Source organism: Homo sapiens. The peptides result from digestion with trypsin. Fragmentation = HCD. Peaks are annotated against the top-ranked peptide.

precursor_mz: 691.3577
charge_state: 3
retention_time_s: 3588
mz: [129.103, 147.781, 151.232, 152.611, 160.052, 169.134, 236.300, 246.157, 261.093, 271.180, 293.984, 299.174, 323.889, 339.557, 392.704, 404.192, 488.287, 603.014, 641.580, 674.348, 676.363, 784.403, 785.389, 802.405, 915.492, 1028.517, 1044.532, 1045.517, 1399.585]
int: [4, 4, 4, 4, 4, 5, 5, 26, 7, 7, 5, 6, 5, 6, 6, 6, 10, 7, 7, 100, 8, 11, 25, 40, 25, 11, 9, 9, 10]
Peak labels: 246.157 (y2 +AR), 488.287 (y4 +IE), 674.348 (y6 +GE), 802.405 (y7 +Q), 915.492 (y8 +L), 1044.532 (y9 +E), 299.174 (b4), 784.403 (b8), 1028.517 (b10 +LM), 785.389 (y7-NH3), 392.704 (y7-H2O²⁺), 261.093 (internal ME)
Likeliest peptide: AGGLAEWVLMELQGEIEAR, probability 90%
Modifications: none | Error: +5.0 ppm | Share of listed intensity explained: 74% | Backbone bonds with an ion: 8 of 18 | From protein: Chromosome transmission fidelity protein 8 homolog (CHTF8, P0CG13) | Residues: 11-29 | Measured neutral mass: 2071.051 Da